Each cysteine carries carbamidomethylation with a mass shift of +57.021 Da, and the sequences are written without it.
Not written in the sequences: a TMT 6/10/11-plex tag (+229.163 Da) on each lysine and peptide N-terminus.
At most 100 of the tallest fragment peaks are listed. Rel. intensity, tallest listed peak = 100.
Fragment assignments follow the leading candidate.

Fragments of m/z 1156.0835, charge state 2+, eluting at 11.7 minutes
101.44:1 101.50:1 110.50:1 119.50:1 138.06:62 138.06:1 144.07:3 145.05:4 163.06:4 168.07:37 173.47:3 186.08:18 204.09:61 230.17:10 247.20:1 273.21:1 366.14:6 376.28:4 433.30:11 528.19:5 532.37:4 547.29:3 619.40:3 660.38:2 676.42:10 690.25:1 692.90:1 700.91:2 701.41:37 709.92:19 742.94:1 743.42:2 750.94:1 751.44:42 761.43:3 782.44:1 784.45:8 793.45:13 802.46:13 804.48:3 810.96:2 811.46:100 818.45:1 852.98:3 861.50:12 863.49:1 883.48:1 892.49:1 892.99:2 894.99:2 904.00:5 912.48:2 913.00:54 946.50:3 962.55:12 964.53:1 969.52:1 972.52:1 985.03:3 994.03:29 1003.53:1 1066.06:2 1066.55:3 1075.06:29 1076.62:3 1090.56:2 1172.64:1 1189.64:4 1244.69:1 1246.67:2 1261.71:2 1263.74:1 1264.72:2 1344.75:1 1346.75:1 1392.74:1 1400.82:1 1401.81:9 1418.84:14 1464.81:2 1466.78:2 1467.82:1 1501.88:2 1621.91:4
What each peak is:
y1+: 376.28
y2+: 433.30
y3+: 532.37
y4+: 619.40
y5+: 676.42
y6+: 804.48
y7+: 861.50
y8+: 962.55
b5+: 743.42
b6-H2O+: 782.44
b8-NH3+: 969.52
HexNAc fragment oxonium: 138.06
HexNAc fragment oxonium: 144.07
HexNAc-2H2O oxonium: 168.07
HexNAc-H2O oxonium: 186.08
HexNAc oxonium: 204.09
HexHexNAc oxonium: 366.14
Hex2HexNAc oxonium: 528.19
Y0++: 709.92
Y1++: 811.46
Y2++: 913.00
Y3++: 994.03
Y4++: 1075.06
Y0+: 1418.84
Y1+: 1621.91
tag ion: 230.17
Candidate: N[Glycan:HexNAc2Hex3]LTGQGSVGK, probability 90%
PTMs: an N-glycan of composition HexNAc2Hex3 on N1; Calculated mass: 2310.1467 Da; Order taken from the database: N1-L2

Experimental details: Sample species: Chlamydomonas reinhardtii. Sample conditions: material: extracellular vesicles from culture medium. Peptides were generated by digestion with trypsin. Spectra from Orbitrap Fusion, fragmentation method HCD.